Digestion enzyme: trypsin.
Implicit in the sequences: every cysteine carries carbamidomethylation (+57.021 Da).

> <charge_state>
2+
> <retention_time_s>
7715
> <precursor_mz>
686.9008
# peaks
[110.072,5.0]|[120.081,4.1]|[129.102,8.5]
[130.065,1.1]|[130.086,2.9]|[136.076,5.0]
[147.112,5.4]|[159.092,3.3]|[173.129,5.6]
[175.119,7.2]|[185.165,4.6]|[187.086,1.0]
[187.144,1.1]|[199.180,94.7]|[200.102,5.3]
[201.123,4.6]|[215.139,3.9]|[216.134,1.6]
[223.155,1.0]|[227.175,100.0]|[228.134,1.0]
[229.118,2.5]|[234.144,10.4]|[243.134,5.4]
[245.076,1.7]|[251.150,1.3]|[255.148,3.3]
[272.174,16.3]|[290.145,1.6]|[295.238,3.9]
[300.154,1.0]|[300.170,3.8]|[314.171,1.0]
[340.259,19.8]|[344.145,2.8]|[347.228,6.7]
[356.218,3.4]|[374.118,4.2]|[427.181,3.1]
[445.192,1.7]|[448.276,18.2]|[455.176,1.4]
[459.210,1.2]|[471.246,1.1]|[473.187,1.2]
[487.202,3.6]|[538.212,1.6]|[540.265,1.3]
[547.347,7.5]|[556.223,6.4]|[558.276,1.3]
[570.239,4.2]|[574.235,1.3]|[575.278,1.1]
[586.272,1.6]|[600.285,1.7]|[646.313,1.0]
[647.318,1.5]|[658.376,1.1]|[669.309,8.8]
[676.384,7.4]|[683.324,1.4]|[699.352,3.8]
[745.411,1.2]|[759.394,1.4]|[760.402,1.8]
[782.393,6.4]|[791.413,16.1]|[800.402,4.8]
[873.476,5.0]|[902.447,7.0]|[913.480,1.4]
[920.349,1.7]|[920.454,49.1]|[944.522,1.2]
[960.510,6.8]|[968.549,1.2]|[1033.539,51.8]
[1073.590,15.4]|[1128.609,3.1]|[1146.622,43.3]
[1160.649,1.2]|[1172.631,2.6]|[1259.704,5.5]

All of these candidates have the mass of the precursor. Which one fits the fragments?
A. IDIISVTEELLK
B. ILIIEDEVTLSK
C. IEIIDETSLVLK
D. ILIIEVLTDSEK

Answer B: ILIIEDEVTLSK.

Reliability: 99%
Explained peaks: y1 at 147.11 | y2 at 234.14 | y3 at 347.23 | y4 at 448.28 | y5 at 547.35 | y6 at 676.38 | y7 at 791.41 | y8 at 920.45 | y9 at 1033.54 | y10 at 1146.62 | y11 at 1259.70 | b2 at 227.18 | b3 at 340.26 | y1-H2O at 129.10 | y1-NH3 at 130.09 | y2-H2O at 216.13 | y6-H2O at 658.38 | y8-H2O at 902.45 | y10-H2O at 1128.61 | a2 at 199.18 | internal VT-CO at 173.13 | internal TL-CO at 187.14 | internal VT at 201.12 | internal TL at 215.14 | internal EV at 229.12 | internal IE at 243.13 | internal ED at 245.08 | internal DEV at 344.15 | internal IIE at 356.22 | internal EDE at 374.12 | internal DEVT at 445.19 | internal IIED at 471.25 | internal EDEV at 473.19 | internal IEDE at 487.20